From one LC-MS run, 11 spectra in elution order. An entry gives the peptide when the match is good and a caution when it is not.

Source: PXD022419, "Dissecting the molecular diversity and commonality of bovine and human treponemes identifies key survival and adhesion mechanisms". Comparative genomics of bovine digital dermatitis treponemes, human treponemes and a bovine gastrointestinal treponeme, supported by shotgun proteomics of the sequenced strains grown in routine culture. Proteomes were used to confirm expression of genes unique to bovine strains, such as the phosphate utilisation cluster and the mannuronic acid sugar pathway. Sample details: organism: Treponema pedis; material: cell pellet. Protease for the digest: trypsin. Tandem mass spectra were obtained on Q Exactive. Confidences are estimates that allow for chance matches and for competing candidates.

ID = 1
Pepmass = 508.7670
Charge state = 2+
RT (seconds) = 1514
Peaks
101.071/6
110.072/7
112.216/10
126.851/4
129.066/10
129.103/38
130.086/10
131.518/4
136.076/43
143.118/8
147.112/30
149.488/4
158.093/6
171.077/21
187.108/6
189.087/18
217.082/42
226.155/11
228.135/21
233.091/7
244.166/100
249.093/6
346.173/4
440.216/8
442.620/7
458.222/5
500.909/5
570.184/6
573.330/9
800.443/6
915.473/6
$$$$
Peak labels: {"y1 +K": 147.112, "y2 +P": 244.166, "y5 +ITD": 573.330, "y7 +VQ": 800.443, "y8 +D": 915.473, "b2 +TD": 217.082, "y1-H2O": 129.103, "y1-NH3": 130.086, "y2-H2O": 226.155, "a2": 189.087, "internal-VQ": 228.135, "internal-QITD": 458.222, "Q immonium": 101.071}
Top candidate: TDVQITDPK
Assignment confidence: fairly high
Mods: none
Elemental formula: C43H73N11O17
Share of listed intensity explained: 64%
Residues the ladder does not order: V3-Q4, I5-D7

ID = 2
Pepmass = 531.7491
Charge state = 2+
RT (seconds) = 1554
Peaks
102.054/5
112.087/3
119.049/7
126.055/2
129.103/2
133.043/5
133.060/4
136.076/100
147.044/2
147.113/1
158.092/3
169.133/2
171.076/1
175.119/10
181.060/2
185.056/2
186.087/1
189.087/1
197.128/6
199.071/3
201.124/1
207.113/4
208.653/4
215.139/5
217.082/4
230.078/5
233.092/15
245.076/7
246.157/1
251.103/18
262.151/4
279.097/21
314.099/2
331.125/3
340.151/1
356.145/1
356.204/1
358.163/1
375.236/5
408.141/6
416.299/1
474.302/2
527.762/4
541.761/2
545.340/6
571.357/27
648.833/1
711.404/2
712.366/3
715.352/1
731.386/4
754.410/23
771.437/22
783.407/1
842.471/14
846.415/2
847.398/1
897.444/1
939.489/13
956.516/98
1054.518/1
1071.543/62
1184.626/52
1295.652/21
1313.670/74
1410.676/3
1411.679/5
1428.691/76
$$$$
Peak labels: -
Top candidate: no reliable match

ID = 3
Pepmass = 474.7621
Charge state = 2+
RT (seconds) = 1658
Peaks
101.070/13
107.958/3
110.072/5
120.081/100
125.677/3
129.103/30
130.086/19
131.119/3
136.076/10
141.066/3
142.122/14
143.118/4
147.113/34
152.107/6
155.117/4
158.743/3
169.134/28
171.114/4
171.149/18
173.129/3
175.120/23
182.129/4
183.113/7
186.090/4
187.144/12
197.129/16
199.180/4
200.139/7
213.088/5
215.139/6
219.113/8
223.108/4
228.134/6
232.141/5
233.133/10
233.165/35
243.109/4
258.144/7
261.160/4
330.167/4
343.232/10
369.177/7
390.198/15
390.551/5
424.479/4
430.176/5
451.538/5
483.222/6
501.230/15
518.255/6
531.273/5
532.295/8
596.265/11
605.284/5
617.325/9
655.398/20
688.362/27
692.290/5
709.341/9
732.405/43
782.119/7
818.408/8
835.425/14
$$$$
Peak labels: {"y1 +K": 147.113, "y3 +NE": 390.198, "y4 +Q": 518.255, "y5 +V": 617.325, "y6 +A": 688.362, "y7 +F": 835.425, "b2 +IF": 261.160, "y1-H2O": 129.103, "y1-NH3": 130.086, "y2-H2O": 258.144, "y4-NH3": 501.230, "y7-NH3": 818.408, "a2": 233.165, "internal-AV-CO": 143.118, "internal-AV": 171.114, "internal-VQ-CO": 200.139, "internal-FA": 219.113, "internal-VQ": 228.134, "internal-QN": 243.109, "Q immonium": 101.070, "F immonium": 120.081}
Top candidate: IFAVQNEK
Assignment confidence: fairly high
Mods: none
Elemental formula: C43H69N11O13
Share of listed intensity explained: 51%
Residues the ladder does not order: N6-E7

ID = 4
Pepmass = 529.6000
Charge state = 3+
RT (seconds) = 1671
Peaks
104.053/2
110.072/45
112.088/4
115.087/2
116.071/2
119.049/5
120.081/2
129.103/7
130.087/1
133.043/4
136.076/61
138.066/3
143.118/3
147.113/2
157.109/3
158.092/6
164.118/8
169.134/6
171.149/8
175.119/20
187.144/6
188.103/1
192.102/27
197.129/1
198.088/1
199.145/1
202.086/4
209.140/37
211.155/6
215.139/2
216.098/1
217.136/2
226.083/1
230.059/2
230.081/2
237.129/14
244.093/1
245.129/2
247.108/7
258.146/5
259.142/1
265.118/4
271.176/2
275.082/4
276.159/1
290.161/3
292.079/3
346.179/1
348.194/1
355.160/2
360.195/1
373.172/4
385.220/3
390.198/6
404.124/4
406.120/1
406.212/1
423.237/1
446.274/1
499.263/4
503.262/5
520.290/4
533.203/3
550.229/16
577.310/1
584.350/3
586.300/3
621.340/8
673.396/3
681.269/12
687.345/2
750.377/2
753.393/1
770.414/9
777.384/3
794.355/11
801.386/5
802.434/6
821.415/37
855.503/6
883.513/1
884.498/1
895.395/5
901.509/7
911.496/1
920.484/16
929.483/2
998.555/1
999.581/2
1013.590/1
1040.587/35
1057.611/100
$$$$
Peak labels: {"y1 +R": 175.119, "y3 +FT": 423.237, "y4 +Y": 586.300, "y5 +T": 687.345, "y6 +N": 801.386, "y7 +K": 929.483, "b2 +VV": 199.145, "y1-H2O": 157.109, "y1-NH3": 158.092, "y2-NH3": 259.142, "y3-NH3": 406.212, "a2": 171.149, "R-NH3 immonium": 112.088, "F immonium": 120.081, "Y immonium": 136.076}
Top candidate: VVNTEDKNTYFTR
Assignment confidence: fairly high
Mods: none
Elemental formula: C69H107N19O24
Share of listed intensity explained: 18%
Residues the ladder does not order: N3-D6, F11-T12
Apparently also in the isolation window: YTLMC[+57.0215]NEK, charge 2, m/z 529.74; its peaks: y1 147.113, b2 265.118, y3 390.198, y4 550.229, y5 681.269, y6 794.355, y7 895.395

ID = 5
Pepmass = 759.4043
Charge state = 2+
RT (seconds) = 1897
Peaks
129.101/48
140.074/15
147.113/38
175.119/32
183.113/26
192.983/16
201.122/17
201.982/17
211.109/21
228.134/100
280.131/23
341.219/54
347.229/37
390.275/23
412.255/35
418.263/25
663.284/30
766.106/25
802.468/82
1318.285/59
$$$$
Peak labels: -
Top candidate: unknown

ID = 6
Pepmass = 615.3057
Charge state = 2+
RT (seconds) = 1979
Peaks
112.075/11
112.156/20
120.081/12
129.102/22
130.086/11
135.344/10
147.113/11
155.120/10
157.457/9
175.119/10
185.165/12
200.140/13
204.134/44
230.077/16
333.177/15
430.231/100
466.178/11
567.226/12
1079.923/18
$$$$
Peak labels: {"y1 +K": 147.113, "y2 +G": 204.134, "y3 +E": 333.177, "y4 +P": 430.231, "b2 +DN": 230.077, "y1-H2O": 129.102, "y1-NH3": 130.086}
Top candidate: DNSEQILPEGK
Assignment confidence: fairly high
Mods: none
Elemental formula: C51H84N14O21
Share of listed intensity explained: 60%
Residues the ladder does not order: D1-N2, S3-L7

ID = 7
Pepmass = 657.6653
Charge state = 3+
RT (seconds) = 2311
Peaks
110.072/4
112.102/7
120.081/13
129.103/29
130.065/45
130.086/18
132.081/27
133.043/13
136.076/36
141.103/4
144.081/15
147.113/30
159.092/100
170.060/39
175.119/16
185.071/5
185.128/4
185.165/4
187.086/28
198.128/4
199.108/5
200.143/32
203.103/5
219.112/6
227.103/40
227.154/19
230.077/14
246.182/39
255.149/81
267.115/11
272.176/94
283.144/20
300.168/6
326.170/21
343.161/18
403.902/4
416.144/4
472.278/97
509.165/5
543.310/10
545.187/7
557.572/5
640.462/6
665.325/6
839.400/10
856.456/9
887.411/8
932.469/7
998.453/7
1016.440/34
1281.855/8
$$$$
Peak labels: -
Top candidate: unidentified

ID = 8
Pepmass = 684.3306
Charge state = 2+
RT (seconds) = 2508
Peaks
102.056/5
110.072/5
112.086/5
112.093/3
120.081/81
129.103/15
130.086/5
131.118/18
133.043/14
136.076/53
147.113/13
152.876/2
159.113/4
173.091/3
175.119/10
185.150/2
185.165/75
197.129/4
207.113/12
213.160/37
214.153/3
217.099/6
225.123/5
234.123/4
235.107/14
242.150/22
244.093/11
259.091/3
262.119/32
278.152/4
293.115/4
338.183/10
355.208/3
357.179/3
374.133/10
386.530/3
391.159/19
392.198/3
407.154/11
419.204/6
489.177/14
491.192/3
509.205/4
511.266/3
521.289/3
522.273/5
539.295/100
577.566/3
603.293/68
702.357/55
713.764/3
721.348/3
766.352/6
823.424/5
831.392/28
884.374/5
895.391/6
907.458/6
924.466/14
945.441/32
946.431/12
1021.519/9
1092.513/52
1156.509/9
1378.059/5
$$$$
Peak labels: -
Top candidate: unidentified

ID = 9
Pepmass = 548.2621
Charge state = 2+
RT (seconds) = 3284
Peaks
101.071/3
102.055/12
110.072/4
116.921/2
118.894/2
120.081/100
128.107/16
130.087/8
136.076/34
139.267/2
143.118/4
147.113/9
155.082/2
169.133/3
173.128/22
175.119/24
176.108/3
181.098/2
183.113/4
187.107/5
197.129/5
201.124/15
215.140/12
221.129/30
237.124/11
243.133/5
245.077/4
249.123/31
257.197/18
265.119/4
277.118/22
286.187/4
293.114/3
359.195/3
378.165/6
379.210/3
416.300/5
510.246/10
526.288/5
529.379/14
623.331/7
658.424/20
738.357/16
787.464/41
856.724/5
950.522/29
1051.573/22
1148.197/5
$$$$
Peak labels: {"y1 +R": 175.119, "y3 +GF": 379.210, "y4 +M": 510.246, "y5 +L": 623.331, "y6 +D": 738.357, "b2 +ED": 245.077, "a1": 102.055, "F immonium": 120.081}
Top candidate: EDLDLMGFR
Assignment confidence: fairly high
Mods: none
Elemental formula: C47H74N12O16S
Share of listed intensity explained: 28%
Residues the ladder does not order: E1-D2, G7-F8

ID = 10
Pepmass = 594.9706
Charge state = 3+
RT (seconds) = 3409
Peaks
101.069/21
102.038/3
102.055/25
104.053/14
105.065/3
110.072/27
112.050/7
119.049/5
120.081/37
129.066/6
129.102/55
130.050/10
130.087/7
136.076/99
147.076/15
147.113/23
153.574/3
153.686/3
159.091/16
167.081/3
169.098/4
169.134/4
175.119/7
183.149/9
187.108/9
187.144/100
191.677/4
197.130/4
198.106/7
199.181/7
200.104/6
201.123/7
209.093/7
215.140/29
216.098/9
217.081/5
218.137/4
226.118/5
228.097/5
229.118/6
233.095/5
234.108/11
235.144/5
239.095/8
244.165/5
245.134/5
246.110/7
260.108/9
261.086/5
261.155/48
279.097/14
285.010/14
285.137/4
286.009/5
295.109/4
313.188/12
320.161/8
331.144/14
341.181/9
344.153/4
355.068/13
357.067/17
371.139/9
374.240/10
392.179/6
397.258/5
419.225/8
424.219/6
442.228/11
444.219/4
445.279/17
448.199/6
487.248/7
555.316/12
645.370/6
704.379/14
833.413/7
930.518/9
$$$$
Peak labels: -
Top candidate: no confident match

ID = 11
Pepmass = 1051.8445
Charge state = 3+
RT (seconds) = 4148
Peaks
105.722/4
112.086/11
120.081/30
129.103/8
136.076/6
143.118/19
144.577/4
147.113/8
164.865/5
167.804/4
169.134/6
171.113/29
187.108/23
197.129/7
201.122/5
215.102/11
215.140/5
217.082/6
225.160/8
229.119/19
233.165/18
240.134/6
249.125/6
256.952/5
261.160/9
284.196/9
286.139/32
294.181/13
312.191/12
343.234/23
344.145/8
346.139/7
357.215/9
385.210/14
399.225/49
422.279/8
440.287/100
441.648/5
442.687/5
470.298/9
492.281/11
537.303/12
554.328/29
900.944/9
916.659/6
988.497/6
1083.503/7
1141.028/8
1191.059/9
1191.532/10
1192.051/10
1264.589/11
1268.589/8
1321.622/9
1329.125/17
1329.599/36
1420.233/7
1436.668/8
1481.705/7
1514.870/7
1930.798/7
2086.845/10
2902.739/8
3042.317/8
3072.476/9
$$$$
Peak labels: {"y1 +K": 147.113, "y3 +PV": 343.234, "y4 +P": 440.287, "y5 +N": 554.328, "y15²⁺": 900.944, "b2 +LG": 171.113, "b3 +I": 284.196, "b4 +D": 399.225, "y1-H2O": 129.103, "y4-H2O": 422.279, "y5-NH3": 537.303, "a2": 143.118, "internal-GID": 286.139, "internal-PPV": 294.181, "internal-DVE": 344.145, "internal-GIDV": 385.210, "R-NH3 immonium": 112.086, "F immonium": 120.081}
Top candidate: LGIDVEFTDFTDLQRPEFMETDNPPVK
Assignment confidence: fairly high
Mods: none
Elemental formula: C141H213N33O47S
Share of listed intensity explained: 49%
Residues the ladder does not order: L1-G2, V5-D12, L13-D22, P25-V26